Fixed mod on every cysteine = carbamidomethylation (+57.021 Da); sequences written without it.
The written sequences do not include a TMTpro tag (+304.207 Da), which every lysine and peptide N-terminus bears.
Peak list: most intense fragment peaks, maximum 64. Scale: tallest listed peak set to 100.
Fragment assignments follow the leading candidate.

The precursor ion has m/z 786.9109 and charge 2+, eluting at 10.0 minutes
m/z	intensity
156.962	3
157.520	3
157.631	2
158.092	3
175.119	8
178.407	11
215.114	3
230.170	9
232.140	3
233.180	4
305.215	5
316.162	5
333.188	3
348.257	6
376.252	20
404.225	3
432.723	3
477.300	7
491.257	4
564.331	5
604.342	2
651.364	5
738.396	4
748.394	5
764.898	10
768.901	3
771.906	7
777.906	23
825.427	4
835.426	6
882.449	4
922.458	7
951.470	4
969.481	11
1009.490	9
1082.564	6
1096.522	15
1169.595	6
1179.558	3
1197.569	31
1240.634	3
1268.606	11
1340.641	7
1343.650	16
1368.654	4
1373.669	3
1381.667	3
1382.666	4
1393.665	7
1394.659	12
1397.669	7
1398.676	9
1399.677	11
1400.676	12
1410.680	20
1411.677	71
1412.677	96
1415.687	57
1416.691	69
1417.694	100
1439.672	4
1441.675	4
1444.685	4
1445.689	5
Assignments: y1 at 175.119; y2 at 232.140; y3 at 333.188; y4 at 404.225; y5 at 491.257; y6 at 604.342; y8 at 748.394; y9 at 835.426; y10 at 922.458; y11 at 1009.490; y12 at 1096.522; y13 at 1197.569; b1 at 376.252; b2 at 477.300; b3 at 564.331; b4 at 651.364; b5 at 738.396; b6 at 825.427; b7 at 882.449; b8 at 969.481; b9 at 1082.564; b10 at 1169.595; b11 at 1240.634; y1-NH3 at 158.092; y2-NH3 at 215.114; y3-NH3 at 316.162; y13-H2O at 1179.558; b8-H2O at 951.470; a1 at 348.257; prec-H2O++ at 777.906; tag ion at 305.215
Candidate sequences:
  ATSSSSGSLSATGR	99%
Molecular formula: C56[13C]7H110N18[15N]2O26
Calculated monoisotopic mass: 1571.8076 Da
Error: -0.2 ppm
Intensity explained: 28%
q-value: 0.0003
Protein match: Lamin-B2 (LMNB2, Q03252)
Protein positions: 417-430
Species: Homo sapiens
Measured neutral mass: 1571.807 Da
Residues whose order the peaks leave open: none

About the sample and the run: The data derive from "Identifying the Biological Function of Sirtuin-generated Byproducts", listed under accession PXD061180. In terms of species, the sample is from Homo sapiens. Experimental condition: strain: HCT116; material: cell lysate; extract: soluble fraction after 48-58 °C heat gradient; multiplexed treatments: water control, O-acetyl-ADP-ribose, ADP-ribose, nicotinamide, NAD, AMP (1 mM each). The sample was digested using trypsin. Spectra were recorded on Orbitrap Fusion Lumos using HCD fragmentation.